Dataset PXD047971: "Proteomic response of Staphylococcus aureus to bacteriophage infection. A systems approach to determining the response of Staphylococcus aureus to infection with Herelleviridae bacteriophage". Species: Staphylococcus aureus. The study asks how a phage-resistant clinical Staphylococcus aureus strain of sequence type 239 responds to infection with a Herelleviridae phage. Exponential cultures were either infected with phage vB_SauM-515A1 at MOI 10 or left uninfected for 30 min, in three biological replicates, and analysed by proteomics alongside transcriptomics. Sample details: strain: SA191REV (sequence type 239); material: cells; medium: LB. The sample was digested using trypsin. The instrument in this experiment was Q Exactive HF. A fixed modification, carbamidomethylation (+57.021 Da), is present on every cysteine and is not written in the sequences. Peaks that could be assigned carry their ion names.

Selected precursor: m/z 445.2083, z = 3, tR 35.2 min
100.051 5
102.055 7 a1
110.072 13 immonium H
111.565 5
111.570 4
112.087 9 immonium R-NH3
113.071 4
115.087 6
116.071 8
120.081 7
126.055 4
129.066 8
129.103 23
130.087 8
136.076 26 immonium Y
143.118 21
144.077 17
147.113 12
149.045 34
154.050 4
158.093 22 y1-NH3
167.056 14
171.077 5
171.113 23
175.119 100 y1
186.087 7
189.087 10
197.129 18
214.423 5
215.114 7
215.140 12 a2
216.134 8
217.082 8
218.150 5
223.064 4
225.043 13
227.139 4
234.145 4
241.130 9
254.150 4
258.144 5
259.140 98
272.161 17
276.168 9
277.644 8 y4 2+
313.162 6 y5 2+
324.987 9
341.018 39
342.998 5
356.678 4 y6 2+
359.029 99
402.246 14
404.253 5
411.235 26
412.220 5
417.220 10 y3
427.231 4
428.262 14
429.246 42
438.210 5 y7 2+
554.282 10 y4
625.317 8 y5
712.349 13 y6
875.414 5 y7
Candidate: EISEYSAHNQR [high, 99%]
Elemental formula: C55H84N18O21 | Calculated monoisotopic mass: 1332.6058 Da | Explained intensity: 27% | Cleavages seen: 6 of 10 | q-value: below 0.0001 | From protein: GTP cyclohydrolase FolE2 (folE2, Q99W43) | Location: 181-191 | Species: Staphylococcus aureus | Observed mass: 1332.603 Da | Order taken from the database: E1-E4, N9-Q10